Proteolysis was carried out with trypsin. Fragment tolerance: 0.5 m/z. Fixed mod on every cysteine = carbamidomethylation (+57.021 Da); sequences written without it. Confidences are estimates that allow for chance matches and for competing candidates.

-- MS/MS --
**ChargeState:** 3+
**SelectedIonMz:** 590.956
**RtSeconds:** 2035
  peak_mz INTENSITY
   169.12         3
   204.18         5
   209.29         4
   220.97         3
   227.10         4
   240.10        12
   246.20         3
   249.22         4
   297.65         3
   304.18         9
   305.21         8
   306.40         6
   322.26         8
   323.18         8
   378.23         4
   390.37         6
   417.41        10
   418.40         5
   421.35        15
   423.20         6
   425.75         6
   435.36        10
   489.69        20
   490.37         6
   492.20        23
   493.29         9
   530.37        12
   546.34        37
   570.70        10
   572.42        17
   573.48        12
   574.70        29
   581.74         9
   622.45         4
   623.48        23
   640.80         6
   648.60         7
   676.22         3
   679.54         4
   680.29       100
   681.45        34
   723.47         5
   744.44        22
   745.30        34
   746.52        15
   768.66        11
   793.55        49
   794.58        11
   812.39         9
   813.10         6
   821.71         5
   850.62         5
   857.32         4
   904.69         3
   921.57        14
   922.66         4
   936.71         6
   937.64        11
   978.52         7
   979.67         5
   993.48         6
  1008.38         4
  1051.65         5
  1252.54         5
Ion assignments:
y2	322.26
y3	421.35
y4	492.20
y5	623.48
y6	680.29
y7	793.55
y8	921.57
y12^2	679.54
b6^2	390.37
b7	850.62
b7^2	425.75
b8	978.52
b8^2	489.69
b9^2	546.34
b10^2	574.70
b12^2	676.22
y2-H2O	304.18
a2	249.22
y4+i	493.29
y6+i	681.45
y7+i	794.58
y8+i	922.66
b8+i	979.67
Putative peptide: LYHHNNAQLGMAVM[+15.9949]R
ID confidence: very strong, 99%
Modified residues: oxidation on M14; Share of listed intensity explained: 57%; Bonds covered: 9 of 14; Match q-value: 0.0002; Measured neutral mass: 1769.846 Da; Residues whose order the peaks leave open: L1-H3, H4-N6, M14-R15